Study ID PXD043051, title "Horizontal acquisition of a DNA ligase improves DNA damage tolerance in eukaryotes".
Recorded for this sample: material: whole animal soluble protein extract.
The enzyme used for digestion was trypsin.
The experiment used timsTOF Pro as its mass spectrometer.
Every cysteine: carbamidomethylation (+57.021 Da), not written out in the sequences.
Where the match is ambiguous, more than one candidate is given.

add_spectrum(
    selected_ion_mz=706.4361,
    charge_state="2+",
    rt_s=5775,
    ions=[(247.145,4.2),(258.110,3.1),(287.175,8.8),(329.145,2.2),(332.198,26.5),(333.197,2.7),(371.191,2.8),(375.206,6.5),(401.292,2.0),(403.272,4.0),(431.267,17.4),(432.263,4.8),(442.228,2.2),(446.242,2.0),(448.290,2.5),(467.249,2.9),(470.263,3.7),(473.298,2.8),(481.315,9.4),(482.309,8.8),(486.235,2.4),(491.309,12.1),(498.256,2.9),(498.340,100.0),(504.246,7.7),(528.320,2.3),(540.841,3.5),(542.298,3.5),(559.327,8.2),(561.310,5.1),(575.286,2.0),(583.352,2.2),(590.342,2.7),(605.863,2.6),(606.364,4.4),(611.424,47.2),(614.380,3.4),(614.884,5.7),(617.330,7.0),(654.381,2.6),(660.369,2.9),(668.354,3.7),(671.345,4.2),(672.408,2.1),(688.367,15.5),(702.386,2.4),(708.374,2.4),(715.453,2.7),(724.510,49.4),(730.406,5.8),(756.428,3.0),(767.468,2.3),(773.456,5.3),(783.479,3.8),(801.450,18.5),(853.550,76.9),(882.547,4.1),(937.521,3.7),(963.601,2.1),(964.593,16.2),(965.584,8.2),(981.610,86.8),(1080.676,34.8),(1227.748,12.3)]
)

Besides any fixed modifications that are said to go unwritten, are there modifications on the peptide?
None.

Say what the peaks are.
401.29,y3
498.34,y4
611.42,y5
724.51,y6
853.55,y7
981.61,y8
491.31,y8²⁺
431.27,b4
559.33,b5
688.37,b6
801.45,b7
481.32,y4-NH3
963.60,y8-H2O
964.59,y8-NH3
482.31,y8-H2O²⁺
542.30,b5-NH3
671.35,b6-NH3
403.27,a4
660.37,a6
773.46,a7
258.11,int QE
329.15,int AQE
332.20,int LFA
371.19,int QEL
442.23,int AQEL

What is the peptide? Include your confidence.
VLFAQELLPLLR
Confidence: almost certain

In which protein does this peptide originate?
Uncharacterized protein (XAT740_LOCUS31716, A0A815HPN3, Adineta ricciae), residues 128 to 139 (not unique: other genes encoding it, 1).

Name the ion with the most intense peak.
m/z 498.340: y4, the last 4 residues (PLLR), charge 1+.

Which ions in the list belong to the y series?
y3, y4, y5, y6, y7 and y8.